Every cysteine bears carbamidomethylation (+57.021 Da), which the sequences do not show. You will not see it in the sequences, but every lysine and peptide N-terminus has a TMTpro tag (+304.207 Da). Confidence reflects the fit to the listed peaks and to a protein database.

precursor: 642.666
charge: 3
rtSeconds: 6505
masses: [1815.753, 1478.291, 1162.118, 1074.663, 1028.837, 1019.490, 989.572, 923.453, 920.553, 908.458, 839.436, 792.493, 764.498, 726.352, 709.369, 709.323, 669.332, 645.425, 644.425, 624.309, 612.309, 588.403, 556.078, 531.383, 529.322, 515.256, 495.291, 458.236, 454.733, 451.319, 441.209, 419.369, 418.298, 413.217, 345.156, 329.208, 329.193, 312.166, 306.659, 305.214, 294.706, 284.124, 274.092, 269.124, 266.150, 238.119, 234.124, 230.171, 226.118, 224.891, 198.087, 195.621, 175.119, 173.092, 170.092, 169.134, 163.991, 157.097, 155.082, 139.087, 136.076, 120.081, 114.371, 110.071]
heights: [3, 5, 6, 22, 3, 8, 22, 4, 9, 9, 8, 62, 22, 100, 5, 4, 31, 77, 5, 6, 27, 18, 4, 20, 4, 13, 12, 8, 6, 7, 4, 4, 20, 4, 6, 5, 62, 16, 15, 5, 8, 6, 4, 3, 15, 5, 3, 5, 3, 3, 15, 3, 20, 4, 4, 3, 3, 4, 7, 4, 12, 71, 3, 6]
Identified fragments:
y1 +R: 175.119
y3 +PG: 329.193
y4 +E: 458.236
y5 +G: 515.256
y6 +P: 612.309
y6²⁺: 306.659
y7 +G: 669.332
y8 +G: 726.352
y9 +L: 839.436
b1 +L: 418.298
b2 +L: 531.383
b3 +G: 588.403
b4 +G: 645.425
b5 +F: 792.493
b6 +Q: 920.553
y3-NH3: 312.166
y4-NH3: 441.209
y8-NH3: 709.323
y10-H3PO4: 908.458
y10-H3PO4²⁺: 454.733
b7-H3PO4: 989.572
a5: 764.498
GP internal: 155.082
GGPG internal: 269.124
PGE internal: 284.124
imm. F: 120.081
cleaved tag: 305.214
Leading candidate: LLGGFQS[Phospho]LGGPGEPGR, 99%
Chemical formula: C76[13C]7H134N21[15N]2O27P
Calculated monoisotopic mass: 1924.9733 Da
Species: Rattus norvegicus

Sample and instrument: The sample comes from Rattus norvegicus. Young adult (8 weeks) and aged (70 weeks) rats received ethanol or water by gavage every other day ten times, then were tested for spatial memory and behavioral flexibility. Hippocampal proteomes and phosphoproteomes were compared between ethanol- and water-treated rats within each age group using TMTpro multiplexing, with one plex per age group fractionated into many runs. The protease used was trypsin. The data come from Q Exactive HF.